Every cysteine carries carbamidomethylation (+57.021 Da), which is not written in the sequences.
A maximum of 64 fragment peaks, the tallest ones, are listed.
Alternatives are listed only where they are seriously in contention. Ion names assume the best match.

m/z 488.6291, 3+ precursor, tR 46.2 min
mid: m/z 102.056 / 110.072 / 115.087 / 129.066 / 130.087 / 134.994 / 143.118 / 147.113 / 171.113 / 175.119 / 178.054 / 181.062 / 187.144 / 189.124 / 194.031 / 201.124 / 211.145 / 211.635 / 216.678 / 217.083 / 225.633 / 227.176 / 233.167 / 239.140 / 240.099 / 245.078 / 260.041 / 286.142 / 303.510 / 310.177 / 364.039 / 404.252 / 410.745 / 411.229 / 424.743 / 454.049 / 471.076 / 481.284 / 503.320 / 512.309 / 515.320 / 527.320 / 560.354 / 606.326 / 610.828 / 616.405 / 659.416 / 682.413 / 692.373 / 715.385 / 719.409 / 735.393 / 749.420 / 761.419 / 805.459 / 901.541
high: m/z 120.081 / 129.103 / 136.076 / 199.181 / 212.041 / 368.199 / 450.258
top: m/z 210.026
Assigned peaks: 147.11 y1; 404.25 y4; 503.32 y5; 616.41 y6; 901.54 y9; 450.26 b4; 225.63 b4²⁺; 735.39 b7; 368.20 b7²⁺; 424.74 b8²⁺; 481.28 b9²⁺; 129.10 y1-H2O; 130.09 y1-NH3; 286.14 int(IGD); 110.07 immonium H
Match: RVGHIGDLIVASVK (prob. 0.99)
Precursor error: +2.4 ppm
Matched intensity: 28%
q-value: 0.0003
Order taken from the database: R1-H4, G6-D7, A11-V13

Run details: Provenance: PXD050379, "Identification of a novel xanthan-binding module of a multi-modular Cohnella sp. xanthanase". The origin of the sample is Cohnella sp. Recorded for this sample: strain: 56 VKM B-36720; genome: JAZDQE000000000; material: culture supernatant (secretome); extract: in-gel tryptic digest. enzyme=trypsin. Instrument used: Q Exactive HF. Fragmentation used: HCD.